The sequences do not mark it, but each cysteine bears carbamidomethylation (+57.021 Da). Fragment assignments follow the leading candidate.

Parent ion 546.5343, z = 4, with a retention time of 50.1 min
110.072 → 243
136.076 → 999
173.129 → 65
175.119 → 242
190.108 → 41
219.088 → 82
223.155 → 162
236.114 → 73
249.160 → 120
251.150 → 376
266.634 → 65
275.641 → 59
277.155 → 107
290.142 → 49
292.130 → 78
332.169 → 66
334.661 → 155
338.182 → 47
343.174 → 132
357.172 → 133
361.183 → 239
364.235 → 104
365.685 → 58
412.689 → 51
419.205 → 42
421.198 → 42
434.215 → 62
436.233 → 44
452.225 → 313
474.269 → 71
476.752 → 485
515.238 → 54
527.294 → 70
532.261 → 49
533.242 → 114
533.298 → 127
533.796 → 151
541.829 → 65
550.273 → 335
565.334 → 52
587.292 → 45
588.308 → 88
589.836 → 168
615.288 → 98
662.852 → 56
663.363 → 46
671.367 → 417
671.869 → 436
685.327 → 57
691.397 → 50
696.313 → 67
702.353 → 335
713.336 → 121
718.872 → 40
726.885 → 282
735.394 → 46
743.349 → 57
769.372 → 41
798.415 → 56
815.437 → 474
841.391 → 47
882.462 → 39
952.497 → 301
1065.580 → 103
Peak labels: {"y_1": 175.119, "y_2": 290.142, "y_3": 361.183, "y_4": 474.269, "y_5": 588.308, "y_6": 702.353, "y_7": 815.437, "y_8": 952.497, "y_8^2+": 476.752, "y_9": 1065.580, "y_9^2+": 533.298, "y_10^2+": 589.836, "y_11^2+": 671.367, "y_12^2+": 735.394, "y_3-18": 343.174, "y_6-17": 685.327, "y_11-17^2+": 662.852, "y_12-17^2+": 726.885, "b_2-18": 219.088, "b_3-18": 332.169, "b_4-18": 419.205, "b_5-18": 533.242, "b_6-18": 696.313, "b_7-18^2+": 412.689, "internal-HL-28": 223.155, "internal-YL-28": 249.160, "internal-HL": 251.150, "internal-YL": 277.155, "internal-YQ": 292.130, "internal-HLS": 338.182, "internal-LLH": 364.235, "internal-HLSN": 452.225, "internal-YLLH": 527.294, "imm. H": 110.072, "imm. Y": 136.076, "y_9^2+ iso1": 533.796, "y_11^2+ iso1": 671.869}
Top candidate: [+42.0106]-GHLSNYQYLLHLNNLADR
ID confidence: good, 90%
Mods: acetylation on the N-terminus
Molecular formula: C97H147N29O29
Calculated monoisotopic mass: 2182.0920 Da
Error: +7.4 ppm
Explained intensity: 79%
From protein: Protein FAN (NSMAF, Q92636)
Precursor neutral mass: 2182.108 Da
Order taken from the database: G1-Y6

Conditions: Taxon: Homo sapiens. Protein digestion was performed with trypsin. How were the ions fragmented? By HCD.